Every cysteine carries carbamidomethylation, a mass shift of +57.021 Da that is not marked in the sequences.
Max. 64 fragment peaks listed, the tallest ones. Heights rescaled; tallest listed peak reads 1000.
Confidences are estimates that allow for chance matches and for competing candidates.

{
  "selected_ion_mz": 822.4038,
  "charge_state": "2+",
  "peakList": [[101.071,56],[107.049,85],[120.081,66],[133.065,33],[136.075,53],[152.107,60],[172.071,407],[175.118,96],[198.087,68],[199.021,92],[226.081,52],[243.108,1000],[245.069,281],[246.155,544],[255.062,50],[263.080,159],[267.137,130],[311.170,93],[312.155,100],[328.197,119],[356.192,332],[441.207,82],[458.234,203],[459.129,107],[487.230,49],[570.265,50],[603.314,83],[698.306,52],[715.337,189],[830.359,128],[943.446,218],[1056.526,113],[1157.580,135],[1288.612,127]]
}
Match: [Carbamyl]-QAIMTILDQEPDAR
Reliability: high
Modifications: carbamylation on the N-terminus; Calculated monoisotopic mass: 1642.7985 Da; Error: -3.3 ppm; Matched intensity: 73%; Backbone bonds with an ion: 11 of 13; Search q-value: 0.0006; Source protein: Meprin A subunit alpha (Mep1a, Q64230); Species: Rattus norvegicus; Measured neutral mass: 1642.793 Da; Order not shown by the fragments: Q9-E10, P11-D12
What each peak is: 243.108 b_2; 246.155 y_2; 172.071 b_1; 356.192 b_3; 943.446 y_8; 458.234 y_4; 715.337 y_6; 1157.580 y_10; 830.359 y_7; 1288.612 y_11; 328.197 a_3; 1056.526 y_9; 175.118 y_1; 441.207 y_4-NH3; 101.071 Q immonium; 226.081 b_2-NH3; 698.306 y_6-NH3; 570.265 b_5-H2O; 487.230 b_4

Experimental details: This one is from Rattus norvegicus. The proteins underwent trypsin digestion.